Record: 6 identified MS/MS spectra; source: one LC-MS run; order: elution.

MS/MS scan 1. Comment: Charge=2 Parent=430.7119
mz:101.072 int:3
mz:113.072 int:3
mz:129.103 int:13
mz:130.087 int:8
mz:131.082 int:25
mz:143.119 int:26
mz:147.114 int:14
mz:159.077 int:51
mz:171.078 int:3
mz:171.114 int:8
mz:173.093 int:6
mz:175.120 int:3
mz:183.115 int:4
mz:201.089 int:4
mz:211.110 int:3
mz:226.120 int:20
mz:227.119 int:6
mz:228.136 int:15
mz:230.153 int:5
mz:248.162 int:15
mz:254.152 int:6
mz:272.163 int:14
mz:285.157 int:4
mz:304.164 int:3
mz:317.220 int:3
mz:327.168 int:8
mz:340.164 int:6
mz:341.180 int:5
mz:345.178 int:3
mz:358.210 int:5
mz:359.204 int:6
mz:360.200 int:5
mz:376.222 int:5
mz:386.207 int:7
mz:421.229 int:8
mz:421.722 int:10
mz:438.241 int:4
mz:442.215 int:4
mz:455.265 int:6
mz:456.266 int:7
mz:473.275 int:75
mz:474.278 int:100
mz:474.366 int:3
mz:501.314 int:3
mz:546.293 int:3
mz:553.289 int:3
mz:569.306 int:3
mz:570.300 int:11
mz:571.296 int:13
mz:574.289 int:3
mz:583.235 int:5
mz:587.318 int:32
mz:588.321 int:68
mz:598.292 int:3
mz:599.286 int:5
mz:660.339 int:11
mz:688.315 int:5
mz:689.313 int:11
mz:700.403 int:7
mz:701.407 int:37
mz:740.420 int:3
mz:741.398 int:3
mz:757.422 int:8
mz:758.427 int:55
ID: AENEIER - probable, 90%
Bonds covered: 4 of 6
Order not fixed by the main ion series: A1-E2, E4-I5
Peak annotations:
mz:101.072 int:3 <?>
mz:113.072 int:3 <?>
mz:129.103 int:13 <?>
mz:130.087 int:8 <?>
mz:131.082 int:25 <?>
mz:143.119 int:26 <?>
mz:147.114 int:14 <?>
mz:159.077 int:51 <?>
mz:171.078 int:3 <?>
mz:171.114 int:8 <?>
mz:173.093 int:6 <a2>
mz:175.120 int:3 <y1>
mz:183.115 int:4 <?>
mz:201.089 int:4 <b2>
mz:211.110 int:3 <?>
mz:226.120 int:20 <?>
mz:227.119 int:6 <?>
mz:228.136 int:15 <?>
mz:230.153 int:5 <?>
mz:248.162 int:15 <?>
mz:254.152 int:6 <?>
mz:272.163 int:14 <?>
mz:285.157 int:4 <?>
mz:304.164 int:3 <y2>
mz:317.220 int:3 <?>
mz:327.168 int:8 <?>
mz:340.164 int:6 <?>
mz:341.180 int:5 <?>
mz:345.178 int:3 <?>
mz:358.210 int:5 <?>
mz:359.204 int:6 <?>
mz:360.200 int:5 <?>
mz:376.222 int:5 <?>
mz:386.207 int:7 <?>
mz:421.229 int:8 <?>
mz:421.722 int:10 <?>
mz:438.241 int:4 <?>
mz:442.215 int:4 <?>
mz:455.265 int:6 <?>
mz:456.266 int:7 <?>
mz:473.275 int:75 <?>
mz:474.278 int:100 <?>
mz:474.366 int:3 <?>
mz:501.314 int:3 <?>
mz:546.293 int:3 <y4>
mz:553.289 int:3 <?>
mz:569.306 int:3 <?>
mz:570.300 int:11 <?>
mz:571.296 int:13 <?>
mz:574.289 int:3 <?>
mz:583.235 int:5 <?>
mz:587.318 int:32 <?>
mz:588.321 int:68 <?>
mz:598.292 int:3 <?>
mz:599.286 int:5 <?>
mz:660.339 int:11 <y5>
mz:688.315 int:5 <?>
mz:689.313 int:11 <?>
mz:700.403 int:7 <?>
mz:701.407 int:37 <?>
mz:740.420 int:3 <?>
mz:741.398 int:3 <?>
mz:757.422 int:8 <?>
mz:758.427 int:55 <?>
Likely co-fragmented peptide: TGLNPQTK (2+, m/z 429.74): 147.114 (y1) | 159.077 (b2) | 248.162 (y2) | 272.163 (b3) | 376.222 (y3) | 386.207 (b4) | 473.275 (y4) | 587.318 (y5) | 700.403 (y6) | 757.422 (y7)

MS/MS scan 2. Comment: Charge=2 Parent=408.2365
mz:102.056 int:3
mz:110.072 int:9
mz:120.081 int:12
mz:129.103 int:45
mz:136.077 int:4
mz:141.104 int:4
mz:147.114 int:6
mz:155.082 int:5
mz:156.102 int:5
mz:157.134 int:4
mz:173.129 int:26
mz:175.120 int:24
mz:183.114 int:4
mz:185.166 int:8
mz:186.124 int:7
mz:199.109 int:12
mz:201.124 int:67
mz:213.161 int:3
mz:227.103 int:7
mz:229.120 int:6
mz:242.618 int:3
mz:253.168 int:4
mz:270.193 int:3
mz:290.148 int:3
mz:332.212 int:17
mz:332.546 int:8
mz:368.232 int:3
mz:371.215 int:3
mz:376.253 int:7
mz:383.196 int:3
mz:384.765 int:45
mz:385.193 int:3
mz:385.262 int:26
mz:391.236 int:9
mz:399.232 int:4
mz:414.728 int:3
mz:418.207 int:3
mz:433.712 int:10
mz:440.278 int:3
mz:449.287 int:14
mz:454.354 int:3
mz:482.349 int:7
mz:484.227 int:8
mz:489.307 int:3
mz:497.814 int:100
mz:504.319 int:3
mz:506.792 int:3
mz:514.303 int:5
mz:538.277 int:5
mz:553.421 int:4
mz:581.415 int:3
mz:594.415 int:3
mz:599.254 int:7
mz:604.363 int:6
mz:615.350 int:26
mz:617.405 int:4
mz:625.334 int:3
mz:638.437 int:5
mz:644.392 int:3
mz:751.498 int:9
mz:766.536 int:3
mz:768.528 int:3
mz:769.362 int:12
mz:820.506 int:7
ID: SLTEPLR - probable, 90%
Bonds covered: 4 of 6
Order not fixed by the main ion series: S1-L2, P5-L6
Peak annotations:
mz:102.056 int:3 <immonium E>
mz:110.072 int:9 <?>
mz:120.081 int:12 <?>
mz:129.103 int:45 <?>
mz:136.077 int:4 <?>
mz:141.104 int:4 <?>
mz:147.114 int:6 <?>
mz:155.082 int:5 <?>
mz:156.102 int:5 <?>
mz:157.134 int:4 <?>
mz:173.129 int:26 <a2>
mz:175.120 int:24 <y1>
mz:183.114 int:4 <b2-H2O>
mz:185.166 int:8 <?>
mz:186.124 int:7 <?>
mz:199.109 int:12 <?>
mz:201.124 int:67 <b2>
mz:213.161 int:3 <?>
mz:227.103 int:7 <?>
mz:229.120 int:6 <?>
mz:242.618 int:3 <?>
mz:253.168 int:4 <?>
mz:270.193 int:3 <?>
mz:290.148 int:3 <?>
mz:332.212 int:17 <?>
mz:332.546 int:8 <?>
mz:368.232 int:3 <y3-NH3>
mz:371.215 int:3 <?>
mz:376.253 int:7 <?>
mz:383.196 int:3 <?>
mz:384.765 int:45 <?>
mz:385.193 int:3 <?>
mz:385.262 int:26 <y3>
mz:391.236 int:9 <?>
mz:399.232 int:4 <parent-H2O^2+>
mz:414.728 int:3 <?>
mz:418.207 int:3 <?>
mz:433.712 int:10 <?>
mz:440.278 int:3 <?>
mz:449.287 int:14 <?>
mz:454.354 int:3 <?>
mz:482.349 int:7 <?>
mz:484.227 int:8 <?>
mz:489.307 int:3 <?>
mz:497.814 int:100 <?>
mz:504.319 int:3 <?>
mz:506.792 int:3 <?>
mz:514.303 int:5 <y4>
mz:538.277 int:5 <?>
mz:553.421 int:4 <?>
mz:581.415 int:3 <?>
mz:594.415 int:3 <?>
mz:599.254 int:7 <?>
mz:604.363 int:6 <?>
mz:615.350 int:26 <y5>
mz:617.405 int:4 <?>
mz:625.334 int:3 <?>
mz:638.437 int:5 <?>
mz:644.392 int:3 <?>
mz:751.498 int:9 <?>
mz:766.536 int:3 <?>
mz:768.528 int:3 <?>
mz:769.362 int:12 <?>
mz:820.506 int:7 <?>
Likely co-fragmented peptide: IRVLVGKPGLDGHDR (4+, m/z 408.74): 270.193 (b2) | 290.148 (y2) | 482.349 (b4) | 484.227 (y4) | 581.415 (b5) | 599.254 (y5) | 638.437 (b6) | 766.536 (b7) | 769.362 (y7)

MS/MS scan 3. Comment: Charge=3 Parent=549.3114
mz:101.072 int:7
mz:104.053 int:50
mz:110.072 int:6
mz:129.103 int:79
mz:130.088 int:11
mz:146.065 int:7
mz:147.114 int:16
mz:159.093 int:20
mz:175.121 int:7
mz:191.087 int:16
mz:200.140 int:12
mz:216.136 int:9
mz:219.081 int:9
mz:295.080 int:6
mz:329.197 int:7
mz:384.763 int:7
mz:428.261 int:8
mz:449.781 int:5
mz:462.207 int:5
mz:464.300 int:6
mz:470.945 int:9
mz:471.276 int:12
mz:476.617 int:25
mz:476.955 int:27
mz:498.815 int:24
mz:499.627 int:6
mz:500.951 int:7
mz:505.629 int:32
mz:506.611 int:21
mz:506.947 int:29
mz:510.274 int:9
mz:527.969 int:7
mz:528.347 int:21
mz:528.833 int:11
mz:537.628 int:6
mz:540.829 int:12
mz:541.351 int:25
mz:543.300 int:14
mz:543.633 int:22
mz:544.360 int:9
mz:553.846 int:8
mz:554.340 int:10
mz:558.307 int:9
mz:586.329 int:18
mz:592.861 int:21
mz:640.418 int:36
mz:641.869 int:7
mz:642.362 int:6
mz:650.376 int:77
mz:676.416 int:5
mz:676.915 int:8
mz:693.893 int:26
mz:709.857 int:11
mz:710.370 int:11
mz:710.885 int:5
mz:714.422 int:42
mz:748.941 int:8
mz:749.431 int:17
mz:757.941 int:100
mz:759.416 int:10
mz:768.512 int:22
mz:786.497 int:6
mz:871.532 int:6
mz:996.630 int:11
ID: MSKDEERLLAGLRK - secure, 99%
Bonds covered: 7 of 13
Order not fixed by the main ion series: E6-L9, A10-R13
Peak annotations:
mz:101.072 int:7 <?>
mz:104.053 int:50 <immonium M>
mz:110.072 int:6 <?>
mz:129.103 int:79 <y1-H2O>
mz:130.088 int:11 <y1-NH3>
mz:146.065 int:7 <?>
mz:147.114 int:16 <y1>
mz:159.093 int:20 <?>
mz:175.121 int:7 <?>
mz:191.087 int:16 <a2>
mz:200.140 int:12 <y3-NH3^2+>
mz:216.136 int:9 <int(SK)>
mz:219.081 int:9 <b2>
mz:295.080 int:6 <?>
mz:329.197 int:7 <?>
mz:384.763 int:7 <?>
mz:428.261 int:8 <?>
mz:449.781 int:5 <?>
mz:462.207 int:5 <b4>
mz:464.300 int:6 <?>
mz:470.945 int:9 <?>
mz:471.276 int:12 <?>
mz:476.617 int:25 <y12^3+>
mz:476.955 int:27 <y12^3+ isotope>
mz:498.815 int:24 <?>
mz:499.627 int:6 <?>
mz:500.951 int:7 <?>
mz:505.629 int:32 <y13^3+>
mz:506.611 int:21 <?>
mz:506.947 int:29 <?>
mz:510.274 int:9 <?>
mz:527.969 int:7 <?>
mz:528.347 int:21 <y9^2+>
mz:528.833 int:11 <?>
mz:537.628 int:6 <?>
mz:540.829 int:12 <?>
mz:541.351 int:25 <?>
mz:543.300 int:14 <parent-H2O^3+>
mz:543.633 int:22 <parent-NH3^3+>
mz:544.360 int:9 <y5>
mz:553.846 int:8 <?>
mz:554.340 int:10 <?>
mz:558.307 int:9 <?>
mz:586.329 int:18 <?>
mz:592.861 int:21 <y10^2+>
mz:640.418 int:36 <y6-NH3>
mz:641.869 int:7 <y11-NH3^2+>
mz:642.362 int:6 <?>
mz:650.376 int:77 <y11^2+>
mz:676.416 int:5 <?>
mz:676.915 int:8 <?>
mz:693.893 int:26 <?>
mz:709.857 int:11 <?>
mz:710.370 int:11 <?>
mz:710.885 int:5 <?>
mz:714.422 int:42 <y12^2+>
mz:748.941 int:8 <y13-H2O^2+>
mz:749.431 int:17 <y13-NH3^2+>
mz:757.941 int:100 <y13^2+>
mz:759.416 int:10 <?>
mz:768.512 int:22 <?>
mz:786.497 int:6 <?>
mz:871.532 int:6 <?>
mz:996.630 int:11 <?>
Likely co-fragmented peptide: SGWKVIVGPR (2+, m/z 549.83): 175.121 (y1) | 329.197 (y3) | 428.261 (y4) | 541.351 (y5) | 558.307 (b5) | 768.512 (y7)

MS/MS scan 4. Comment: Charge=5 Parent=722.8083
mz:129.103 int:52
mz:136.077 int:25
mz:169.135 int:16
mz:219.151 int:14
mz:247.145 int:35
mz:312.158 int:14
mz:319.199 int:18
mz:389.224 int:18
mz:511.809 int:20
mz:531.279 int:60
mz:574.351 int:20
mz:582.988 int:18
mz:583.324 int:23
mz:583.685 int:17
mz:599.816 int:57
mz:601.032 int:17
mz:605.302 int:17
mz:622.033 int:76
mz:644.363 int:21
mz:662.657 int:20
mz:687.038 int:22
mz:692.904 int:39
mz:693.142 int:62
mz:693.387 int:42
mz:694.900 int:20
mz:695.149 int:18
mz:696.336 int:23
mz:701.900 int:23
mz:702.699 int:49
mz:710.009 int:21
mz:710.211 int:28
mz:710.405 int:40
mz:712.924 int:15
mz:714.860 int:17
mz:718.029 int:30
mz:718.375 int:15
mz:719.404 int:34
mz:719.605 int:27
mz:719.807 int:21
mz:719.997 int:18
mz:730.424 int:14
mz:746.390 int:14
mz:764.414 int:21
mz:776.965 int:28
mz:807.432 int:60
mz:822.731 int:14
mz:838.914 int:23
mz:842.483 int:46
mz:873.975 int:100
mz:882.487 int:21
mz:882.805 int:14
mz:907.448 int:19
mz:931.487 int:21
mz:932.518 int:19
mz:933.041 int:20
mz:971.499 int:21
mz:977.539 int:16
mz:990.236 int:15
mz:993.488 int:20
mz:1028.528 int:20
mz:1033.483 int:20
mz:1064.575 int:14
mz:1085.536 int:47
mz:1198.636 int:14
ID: M[Oxidation]KIKPLDDRVLVKPVDPVEKTQSGIYLPDTAK - probable, 90%
Bonds covered: 13 of 31
Order not fixed by the main ion series: M1-I3, K4-D7, D8-V12, P14-V15, P17-E19, K20-Q22, G24-I25, P28-D29, T30-K32
Peak annotations:
mz:129.103 int:52 <y1-H2O>
mz:136.077 int:25 <immonium Y>
mz:169.135 int:16 <?>
mz:219.151 int:14 <?>
mz:247.145 int:35 <?>
mz:312.158 int:14 <int(PVD)>
mz:319.199 int:18 <y3>
mz:389.224 int:18 <b3>
mz:511.809 int:20 <?>
mz:531.279 int:60 <y5>
mz:574.351 int:20 <?>
mz:582.988 int:18 <y16^3+>
mz:583.324 int:23 <y16^3+ isotope>
mz:583.685 int:17 <b15^3+>
mz:599.816 int:57 <?>
mz:601.032 int:17 <?>
mz:605.302 int:17 <?>
mz:622.033 int:76 <b16^3+>
mz:644.363 int:21 <y6>
mz:662.657 int:20 <?>
mz:687.038 int:22 <?>
mz:692.904 int:39 <?>
mz:693.142 int:62 <?>
mz:693.387 int:42 <?>
mz:694.900 int:20 <?>
mz:695.149 int:18 <?>
mz:696.336 int:23 <?>
mz:701.900 int:23 <?>
mz:702.699 int:49 <?>
mz:710.009 int:21 <parent-CH4SO^5+>
mz:710.211 int:28 <parent-CH4SO^5+ isotope>
mz:710.405 int:40 <parent-CH4SO^5+ 2nd isotope>
mz:712.924 int:15 <b12^2+>
mz:714.860 int:17 <?>
mz:718.029 int:30 <?>
mz:718.375 int:15 <?>
mz:719.404 int:34 <parent-NH3^5+>
mz:719.605 int:27 <parent-NH3^5+ isotope>
mz:719.807 int:21 <parent-NH3^5+ 2nd isotope>
mz:719.997 int:18 <?>
mz:730.424 int:14 <b19^3+>
mz:746.390 int:14 <?>
mz:764.414 int:21 <?>
mz:776.965 int:28 <b13^2+>
mz:807.432 int:60 <y7>
mz:822.731 int:14 <?>
mz:838.914 int:23 <?>
mz:842.483 int:46 <b7>
mz:873.975 int:100 <y16^2+>
mz:882.487 int:21 <?>
mz:882.805 int:14 <?>
mz:907.448 int:19 <?>
mz:931.487 int:21 <y17^2+>
mz:932.518 int:19 <?>
mz:933.041 int:20 <?>
mz:971.499 int:21 <?>
mz:977.539 int:16 <y9>
mz:990.236 int:15 <?>
mz:993.488 int:20 <?>
mz:1028.528 int:20 <?>
mz:1033.483 int:20 <?>
mz:1064.575 int:14 <y10>
mz:1085.536 int:47 <?>
mz:1198.636 int:14 <?>

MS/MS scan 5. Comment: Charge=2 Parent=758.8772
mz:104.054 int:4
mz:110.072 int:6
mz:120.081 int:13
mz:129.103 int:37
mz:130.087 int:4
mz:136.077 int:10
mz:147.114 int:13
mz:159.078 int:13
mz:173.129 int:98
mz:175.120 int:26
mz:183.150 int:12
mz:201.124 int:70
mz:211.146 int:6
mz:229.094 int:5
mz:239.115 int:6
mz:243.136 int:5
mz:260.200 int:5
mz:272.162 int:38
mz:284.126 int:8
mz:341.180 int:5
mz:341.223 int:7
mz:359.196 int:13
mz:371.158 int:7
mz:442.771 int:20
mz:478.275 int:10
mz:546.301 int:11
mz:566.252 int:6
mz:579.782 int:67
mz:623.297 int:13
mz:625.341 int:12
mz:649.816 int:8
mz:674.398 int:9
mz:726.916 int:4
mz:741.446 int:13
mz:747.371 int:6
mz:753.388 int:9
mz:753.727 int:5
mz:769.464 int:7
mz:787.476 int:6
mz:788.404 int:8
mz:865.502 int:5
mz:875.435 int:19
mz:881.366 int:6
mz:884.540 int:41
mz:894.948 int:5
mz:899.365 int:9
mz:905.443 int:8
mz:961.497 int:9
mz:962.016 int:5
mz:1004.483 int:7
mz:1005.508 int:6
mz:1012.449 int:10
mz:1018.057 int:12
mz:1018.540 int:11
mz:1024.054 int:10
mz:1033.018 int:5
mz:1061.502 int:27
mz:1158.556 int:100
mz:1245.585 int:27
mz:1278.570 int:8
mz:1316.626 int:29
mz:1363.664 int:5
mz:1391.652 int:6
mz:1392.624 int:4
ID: SIASPGESYFSMIK - secure, 99%
Bonds covered: 11 of 13
Order not fixed by the main ion series: S1-I2, S11-M12
Peak annotations:
mz:104.054 int:4 <immonium M>
mz:110.072 int:6 <?>
mz:120.081 int:13 <immonium F>
mz:129.103 int:37 <y1-H2O>
mz:130.087 int:4 <y1-NH3>
mz:136.077 int:10 <immonium Y>
mz:147.114 int:13 <y1>
mz:159.078 int:13 <int(AS)>
mz:173.129 int:98 <a2>
mz:175.120 int:26 <?>
mz:183.150 int:12 <?>
mz:201.124 int:70 <b2>
mz:211.146 int:6 <?>
mz:229.094 int:5 <?>
mz:239.115 int:6 <?>
mz:243.136 int:5 <?>
mz:260.200 int:5 <y2>
mz:272.162 int:38 <b3>
mz:284.126 int:8 <int(PGE)>
mz:341.180 int:5 <b4-H2O>
mz:341.223 int:7 <?>
mz:359.196 int:13 <b4>
mz:371.158 int:7 <int(SPGE)>
mz:442.771 int:20 <?>
mz:478.275 int:10 <y4>
mz:546.301 int:11 <?>
mz:566.252 int:6 <?>
mz:579.782 int:67 <y10^2+>
mz:623.297 int:13 <y11^2+>
mz:625.341 int:12 <y5>
mz:649.816 int:8 <y12-H2O^2+>
mz:674.398 int:9 <?>
mz:726.916 int:4 <?>
mz:741.446 int:13 <?>
mz:747.371 int:6 <?>
mz:753.388 int:9 <?>
mz:753.727 int:5 <?>
mz:769.464 int:7 <?>
mz:787.476 int:6 <?>
mz:788.404 int:8 <y6>
mz:865.502 int:5 <?>
mz:875.435 int:19 <y7>
mz:881.366 int:6 <?>
mz:884.540 int:41 <?>
mz:894.948 int:5 <?>
mz:899.365 int:9 <?>
mz:905.443 int:8 <?>
mz:961.497 int:9 <?>
mz:962.016 int:5 <?>
mz:1004.483 int:7 <y8>
mz:1005.508 int:6 <?>
mz:1012.449 int:10 <?>
mz:1018.057 int:12 <?>
mz:1018.540 int:11 <?>
mz:1024.054 int:10 <?>
mz:1033.018 int:5 <?>
mz:1061.502 int:27 <y9>
mz:1158.556 int:100 <y10>
mz:1245.585 int:27 <y11>
mz:1278.570 int:8 <?>
mz:1316.626 int:29 <y12>
mz:1363.664 int:5 <?>
mz:1391.652 int:6 <?>
mz:1392.624 int:4 <?>

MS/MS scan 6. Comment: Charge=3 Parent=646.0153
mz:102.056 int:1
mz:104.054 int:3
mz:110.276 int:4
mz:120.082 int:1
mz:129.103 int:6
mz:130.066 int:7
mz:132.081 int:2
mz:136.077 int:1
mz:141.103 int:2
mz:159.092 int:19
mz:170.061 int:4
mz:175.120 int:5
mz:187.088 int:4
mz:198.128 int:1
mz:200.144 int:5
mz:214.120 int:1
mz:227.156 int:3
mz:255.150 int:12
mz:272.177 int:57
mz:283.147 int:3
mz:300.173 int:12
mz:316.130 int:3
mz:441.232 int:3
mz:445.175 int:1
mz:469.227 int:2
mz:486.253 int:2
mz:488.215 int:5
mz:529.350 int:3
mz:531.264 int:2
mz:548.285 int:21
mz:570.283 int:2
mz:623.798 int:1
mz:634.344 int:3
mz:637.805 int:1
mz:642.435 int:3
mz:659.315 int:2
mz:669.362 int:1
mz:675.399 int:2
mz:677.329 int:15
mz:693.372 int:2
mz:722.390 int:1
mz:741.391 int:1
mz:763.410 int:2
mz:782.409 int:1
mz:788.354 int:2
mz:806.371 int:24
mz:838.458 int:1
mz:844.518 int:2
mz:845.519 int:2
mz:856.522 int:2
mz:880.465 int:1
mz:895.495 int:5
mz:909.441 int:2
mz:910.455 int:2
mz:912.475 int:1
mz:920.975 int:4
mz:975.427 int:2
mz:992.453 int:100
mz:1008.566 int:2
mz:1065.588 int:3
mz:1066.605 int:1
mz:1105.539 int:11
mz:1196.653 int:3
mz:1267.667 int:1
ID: QDLVNVAMGLGYDTLKAK - probable, 90%
Bonds covered: 8 of 17
Order not fixed by the main ion series: Q1-N5, D13-K18
Peak annotations:
mz:102.056 int:1 <?>
mz:104.054 int:3 <immonium M>
mz:110.276 int:4 <?>
mz:120.082 int:1 <?>
mz:129.103 int:6 <y1-H2O>
mz:130.066 int:7 <?>
mz:132.081 int:2 <?>
mz:136.077 int:1 <immonium Y>
mz:141.103 int:2 <?>
mz:159.092 int:19 <?>
mz:170.061 int:4 <?>
mz:175.120 int:5 <?>
mz:187.088 int:4 <?>
mz:198.128 int:1 <?>
mz:200.144 int:5 <?>
mz:214.120 int:1 <?>
mz:227.156 int:3 <?>
mz:255.150 int:12 <?>
mz:272.177 int:57 <y5-NH3^2+>
mz:283.147 int:3 <?>
mz:300.173 int:12 <?>
mz:316.130 int:3 <?>
mz:441.232 int:3 <?>
mz:445.175 int:1 <?>
mz:469.227 int:2 <?>
mz:486.253 int:2 <?>
mz:488.215 int:5 <?>
mz:529.350 int:3 <?>
mz:531.264 int:2 <?>
mz:548.285 int:21 <?>
mz:570.283 int:2 <b5>
mz:623.798 int:1 <?>
mz:634.344 int:3 <y12^2+>
mz:637.805 int:1 <?>
mz:642.435 int:3 <?>
mz:659.315 int:2 <?>
mz:669.362 int:1 <b6>
mz:675.399 int:2 <y6>
mz:677.329 int:15 <?>
mz:693.372 int:2 <?>
mz:722.390 int:1 <b7-H2O>
mz:741.391 int:1 <?>
mz:763.410 int:2 <?>
mz:782.409 int:1 <?>
mz:788.354 int:2 <?>
mz:806.371 int:24 <?>
mz:838.458 int:1 <y7>
mz:844.518 int:2 <?>
mz:845.519 int:2 <?>
mz:856.522 int:2 <?>
mz:880.465 int:1 <?>
mz:895.495 int:5 <y8>
mz:909.441 int:2 <?>
mz:910.455 int:2 <b9-H2O>
mz:912.475 int:1 <?>
mz:920.975 int:4 <?>
mz:975.427 int:2 <?>
mz:992.453 int:100 <?>
mz:1008.566 int:2 <y9>
mz:1065.588 int:3 <y10>
mz:1066.605 int:1 <?>
mz:1105.539 int:11 <?>
mz:1196.653 int:3 <y11>
mz:1267.667 int:1 <y12>

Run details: Origin (species): Acididesulfobacillus acetoxydans. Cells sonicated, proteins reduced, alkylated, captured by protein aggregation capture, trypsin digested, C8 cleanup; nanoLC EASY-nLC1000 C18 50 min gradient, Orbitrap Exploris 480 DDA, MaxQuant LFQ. Proteolytic enzyme: trypsin. The measurements used Orbitrap Exploris 480 as the mass spectrometer and HCD for fragmentation.